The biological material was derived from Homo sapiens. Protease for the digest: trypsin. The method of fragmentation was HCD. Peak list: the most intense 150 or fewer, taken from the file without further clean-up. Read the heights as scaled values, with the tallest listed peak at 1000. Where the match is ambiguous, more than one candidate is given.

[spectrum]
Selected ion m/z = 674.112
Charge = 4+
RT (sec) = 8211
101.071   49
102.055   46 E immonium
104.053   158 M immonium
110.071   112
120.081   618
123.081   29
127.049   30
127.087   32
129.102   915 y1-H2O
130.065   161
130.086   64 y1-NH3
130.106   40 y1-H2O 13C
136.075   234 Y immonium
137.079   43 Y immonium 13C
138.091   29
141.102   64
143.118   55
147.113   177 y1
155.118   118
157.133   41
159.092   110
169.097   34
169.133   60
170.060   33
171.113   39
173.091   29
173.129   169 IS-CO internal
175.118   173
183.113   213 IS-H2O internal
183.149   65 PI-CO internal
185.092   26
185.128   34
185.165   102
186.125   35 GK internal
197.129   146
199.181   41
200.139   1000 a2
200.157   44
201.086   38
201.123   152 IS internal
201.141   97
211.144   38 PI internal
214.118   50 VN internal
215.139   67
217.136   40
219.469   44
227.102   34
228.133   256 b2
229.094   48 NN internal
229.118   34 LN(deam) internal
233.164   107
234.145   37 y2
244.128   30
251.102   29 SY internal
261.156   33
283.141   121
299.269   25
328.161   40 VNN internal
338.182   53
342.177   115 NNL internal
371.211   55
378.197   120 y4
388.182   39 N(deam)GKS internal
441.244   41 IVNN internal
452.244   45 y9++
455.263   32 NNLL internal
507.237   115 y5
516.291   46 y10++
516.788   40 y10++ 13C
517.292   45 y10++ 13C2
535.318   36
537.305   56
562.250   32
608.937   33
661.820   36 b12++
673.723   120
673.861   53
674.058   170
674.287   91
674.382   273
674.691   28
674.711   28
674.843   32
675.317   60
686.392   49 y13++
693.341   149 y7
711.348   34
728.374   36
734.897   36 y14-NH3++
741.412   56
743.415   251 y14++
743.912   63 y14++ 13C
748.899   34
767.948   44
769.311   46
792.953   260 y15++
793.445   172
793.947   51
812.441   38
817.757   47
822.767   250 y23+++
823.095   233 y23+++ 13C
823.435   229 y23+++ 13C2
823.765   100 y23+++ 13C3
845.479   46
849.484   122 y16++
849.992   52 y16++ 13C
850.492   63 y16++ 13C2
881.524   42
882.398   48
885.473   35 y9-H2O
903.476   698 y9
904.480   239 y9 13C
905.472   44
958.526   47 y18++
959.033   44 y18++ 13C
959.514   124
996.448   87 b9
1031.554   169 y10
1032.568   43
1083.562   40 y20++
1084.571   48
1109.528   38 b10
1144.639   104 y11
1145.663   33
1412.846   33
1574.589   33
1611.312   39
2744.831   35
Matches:
  NLN(deam)GKSYSMIVNNLLKPISVEGSSK - 95%
Mods: deamidation on N3
Backbone bonds with an ion: 15 of 24
Protein: Calcyclin-binding protein (CACYBP, Q9HB71)
Protein positions: 119-143
Precursor neutral mass: 2692.419 Da
Order not fixed by the main ion series: N1-L2, N3-K5, S6-Y7, S8-M9, N13-L14, P17-I18, S19-V20, G22-S23